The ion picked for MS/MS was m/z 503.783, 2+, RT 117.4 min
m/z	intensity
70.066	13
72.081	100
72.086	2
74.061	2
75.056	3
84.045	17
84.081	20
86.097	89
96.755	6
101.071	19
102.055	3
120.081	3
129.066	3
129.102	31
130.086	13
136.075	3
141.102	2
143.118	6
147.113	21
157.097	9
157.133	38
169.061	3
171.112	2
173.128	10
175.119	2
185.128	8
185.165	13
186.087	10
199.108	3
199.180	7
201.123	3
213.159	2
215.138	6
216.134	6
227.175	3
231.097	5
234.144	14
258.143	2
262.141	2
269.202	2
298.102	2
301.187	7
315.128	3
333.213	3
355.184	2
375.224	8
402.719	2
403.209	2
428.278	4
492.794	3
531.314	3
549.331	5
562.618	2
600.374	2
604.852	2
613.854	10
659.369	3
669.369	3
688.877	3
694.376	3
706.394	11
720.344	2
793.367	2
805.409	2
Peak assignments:
- 147.113: y1
- 262.141: y2
- 375.224: y3
- 531.314: y5
- 694.376: y6
- 185.128: b2
- 129.102: y1-H2O
- 130.086: y1-NH3
- 805.409: y7-NH3
- 402.719: y7-H2O^2+
- 403.209: y7-NH3^2+
- 157.133: a2
- 157.097: internal GV
- 185.165: internal VL-CO
- 213.159: internal VL
- 72.081: imm V
- 84.045: imm Q-NH3
- 84.081: imm K-NH3
- 86.097: imm L/I
- 101.071: imm Q
- 136.075: imm Y
Sequence: AIQYGVLDK, probability 99%
Protein match: K Homology domain-containing protein (TRIADDRAFT_28388, B3S381) | Location: 101-109 | Residues whose order the peaks leave open: A1-I2, G5-V6

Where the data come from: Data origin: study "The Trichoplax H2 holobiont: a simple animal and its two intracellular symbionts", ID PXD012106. Species of origin: Trichoplax sp. H2. Conditions of this sample: material: whole animals. Protease used: trypsin. How were the spectra acquired? On Q Exactive, using HCD.